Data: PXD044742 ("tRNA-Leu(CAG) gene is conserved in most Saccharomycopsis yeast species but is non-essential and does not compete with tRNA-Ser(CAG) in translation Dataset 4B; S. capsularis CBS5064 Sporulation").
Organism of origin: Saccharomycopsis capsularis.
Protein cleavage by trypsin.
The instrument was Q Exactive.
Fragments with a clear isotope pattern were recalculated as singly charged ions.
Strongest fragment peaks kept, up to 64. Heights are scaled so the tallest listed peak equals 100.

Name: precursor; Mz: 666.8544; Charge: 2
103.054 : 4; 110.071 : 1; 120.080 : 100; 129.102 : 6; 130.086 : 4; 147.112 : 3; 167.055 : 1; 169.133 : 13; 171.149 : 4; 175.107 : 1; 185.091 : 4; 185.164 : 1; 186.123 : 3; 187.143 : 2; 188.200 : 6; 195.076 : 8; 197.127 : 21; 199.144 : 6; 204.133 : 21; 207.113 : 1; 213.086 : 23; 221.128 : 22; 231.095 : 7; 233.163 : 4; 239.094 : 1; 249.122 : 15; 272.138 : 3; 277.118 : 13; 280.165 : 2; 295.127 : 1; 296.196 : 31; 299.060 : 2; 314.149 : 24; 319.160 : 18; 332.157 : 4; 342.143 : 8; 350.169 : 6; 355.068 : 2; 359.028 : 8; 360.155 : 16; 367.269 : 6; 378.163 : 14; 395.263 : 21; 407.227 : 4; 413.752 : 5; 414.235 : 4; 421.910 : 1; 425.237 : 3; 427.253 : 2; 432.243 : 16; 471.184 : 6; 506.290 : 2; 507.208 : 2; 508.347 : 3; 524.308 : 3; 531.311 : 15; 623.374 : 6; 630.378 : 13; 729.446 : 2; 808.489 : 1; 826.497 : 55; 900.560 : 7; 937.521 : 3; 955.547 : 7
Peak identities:
- y1+ +K, 147.112
- y2+ +G, 204.133
- y3+ +D, 319.160
- y4+ +I, 432.243
- y5+ +V, 531.311
- y6+ +V, 630.378
- y7+ +V, 729.446
- y8+ +P, 826.497
- y8++, 413.752
- y9+ +E, 955.547
- b2+ +[Acetyl]-ST, 231.095
- b3+ +F, 378.163
- b4+ +E, 507.208
- y1-H2O+, 129.102
- y1-NH3+, 130.086
- y2-H2O+, 186.123
- y4-H2O+, 414.235
- y8-H2O+, 808.489
- y9-H2O+, 937.521
- b2-H2O+, 213.086
- b3-H2O+, 360.155
- a3+, 350.169
- internal-PV-CO, 169.133
- internal-VV-CO, 171.149
- internal-PV, 197.127
- internal-VV, 199.144
- internal-TF-CO, 221.128
- internal-TF, 249.122
- internal-FE, 277.118
- internal-PVV, 296.196
- internal-PVVV, 395.263
- internal-EPVV, 425.237
- internal-VVID, 427.253
- internal-PVVVI, 508.347
- internal-PVVVID, 623.374
- Imm-F, 120.080
Call: [Acetyl]-STFEPVVVIDGK - 0.99
Modifications: acetylation on the N-terminus
Calculated mass: 1331.6973 Da
Precursor mass error: -2.3 ppm
Matched intensity: 81%
Protein: Ribosomal 60S subunit protein L16A (DASC09_026570, A0AAV5QLA8)
Neutral mass: 1331.694 Da
Residues whose order the peaks leave open: S1-T2